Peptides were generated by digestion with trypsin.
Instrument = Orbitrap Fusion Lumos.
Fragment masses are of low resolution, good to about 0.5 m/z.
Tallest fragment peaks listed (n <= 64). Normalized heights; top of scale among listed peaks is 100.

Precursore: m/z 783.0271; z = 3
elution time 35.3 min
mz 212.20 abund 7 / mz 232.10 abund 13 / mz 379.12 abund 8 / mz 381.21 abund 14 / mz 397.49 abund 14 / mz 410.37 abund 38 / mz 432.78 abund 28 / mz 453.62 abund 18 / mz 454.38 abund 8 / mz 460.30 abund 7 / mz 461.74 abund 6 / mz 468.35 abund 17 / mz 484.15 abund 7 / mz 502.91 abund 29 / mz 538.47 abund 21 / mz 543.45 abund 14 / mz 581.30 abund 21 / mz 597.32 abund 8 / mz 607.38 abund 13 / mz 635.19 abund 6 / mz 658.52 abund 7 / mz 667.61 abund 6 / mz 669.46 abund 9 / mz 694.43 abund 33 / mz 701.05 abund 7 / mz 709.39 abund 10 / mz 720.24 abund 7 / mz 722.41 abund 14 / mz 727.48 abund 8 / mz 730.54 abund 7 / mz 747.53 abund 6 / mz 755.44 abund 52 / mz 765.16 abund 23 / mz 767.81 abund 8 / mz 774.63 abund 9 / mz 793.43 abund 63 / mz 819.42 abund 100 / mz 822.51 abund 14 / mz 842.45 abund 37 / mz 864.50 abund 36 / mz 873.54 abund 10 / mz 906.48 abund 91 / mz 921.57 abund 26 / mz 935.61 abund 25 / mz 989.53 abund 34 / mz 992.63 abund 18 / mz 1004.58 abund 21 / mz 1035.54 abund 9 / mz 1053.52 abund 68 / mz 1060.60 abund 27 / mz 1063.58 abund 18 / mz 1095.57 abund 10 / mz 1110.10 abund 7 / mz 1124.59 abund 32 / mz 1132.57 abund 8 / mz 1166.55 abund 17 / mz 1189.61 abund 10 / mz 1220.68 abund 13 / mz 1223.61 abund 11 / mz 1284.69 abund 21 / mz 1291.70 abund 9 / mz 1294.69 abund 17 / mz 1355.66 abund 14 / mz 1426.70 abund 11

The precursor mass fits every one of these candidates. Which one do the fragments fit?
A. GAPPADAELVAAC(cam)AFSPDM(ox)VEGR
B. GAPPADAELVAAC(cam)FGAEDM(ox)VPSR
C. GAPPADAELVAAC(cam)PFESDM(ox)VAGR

Candidate A, GAPPADAELVAAC(cam)AFSPDM(ox)VEGR. In terms of matched b and y ions, the counts are 21 for A, 14 for B and 13 for C.

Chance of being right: 99%
Peak identities: [(232.10, "y(2)"), (410.37, "y(7)++"), (460.30, "y(4)"), (607.38, "y(5)"), (669.46, "y(12)-H2O++"), (709.39, "b(8)"), (722.41, "y(6)"), (765.16, "b(16)++"), (819.42, "y(7)"), (822.51, "b(9)"), (906.48, "y(8)"), (921.57, "b(10)"), (935.61, "b(19)-H2O++"), (992.63, "b(11)"), (1035.54, "y(9)-H2O"), (1053.52, "y(9)"), (1063.58, "b(12)"), (1110.10, "y(21)++"), (1124.59, "y(10)"), (1223.61, "b(13)"), (1284.69, "y(11)"), (1294.69, "b(14)"), (1355.66, "y(12)"), (1426.70, "y(13)")]